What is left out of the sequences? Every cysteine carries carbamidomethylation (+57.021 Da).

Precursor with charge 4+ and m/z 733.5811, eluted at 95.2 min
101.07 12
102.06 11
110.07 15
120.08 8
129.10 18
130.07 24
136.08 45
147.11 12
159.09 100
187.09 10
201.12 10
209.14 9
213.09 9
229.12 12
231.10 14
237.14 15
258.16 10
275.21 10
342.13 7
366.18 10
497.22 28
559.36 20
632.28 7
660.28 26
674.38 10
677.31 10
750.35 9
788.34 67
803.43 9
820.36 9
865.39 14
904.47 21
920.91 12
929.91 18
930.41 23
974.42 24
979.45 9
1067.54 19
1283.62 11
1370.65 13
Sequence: HVEMYQWVETEESSEYTEDGQVKK (near certain)
PTMs: none; Molecular formula: C127H187N31O47S; Calculated mass: 2930.2916 Da; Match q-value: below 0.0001; From protein: Transmembrane protein 43 (Tmem43, Q9DBS1); Location: 118-141; Neutral mass: 2930.295 Da; Residues whose order the peaks leave open: H1-V2, T10-E11, S14-E15, G20-V22
Matched peaks: 147.11 -> y1 | 275.21 -> y2 | 559.36 -> y5 | 674.38 -> y6 | 803.43 -> y7 | 904.47 -> y8 | 1067.54 -> y9 | 1283.62 -> y11 | 1370.65 -> y12 | 750.35 -> y13 2+ | 865.39 -> y15 2+ | 929.91 -> y16 2+ | 979.45 -> y17 2+ | 237.14 -> b2 | 366.18 -> b3 | 497.22 -> b4 | 660.28 -> b5 | 788.34 -> b6 | 974.42 -> b7 | 129.10 -> y1-H2O | 677.31 -> y12-NH3 2+ | 920.91 -> y16-H2O 2+ | 209.14 -> a2 | 632.28 -> a5 | 201.12 -> int VE-CO | 213.09 -> int ET-H2O | 229.12 -> int VE | 231.10 -> int ET | 101.07 -> immonium Q | 102.06 -> immonium E | 110.07 -> immonium H | 136.08 -> immonium Y | 159.09 -> immonium W | 930.41 -> y16 2+ isotope

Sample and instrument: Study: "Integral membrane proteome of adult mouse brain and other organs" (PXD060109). The material is from Mus musculus. The sample: genotype: wild type; material: bladder; extract: integral membrane fraction (carbonate-extracted); time: adult. Protein digestion was performed with trypsin.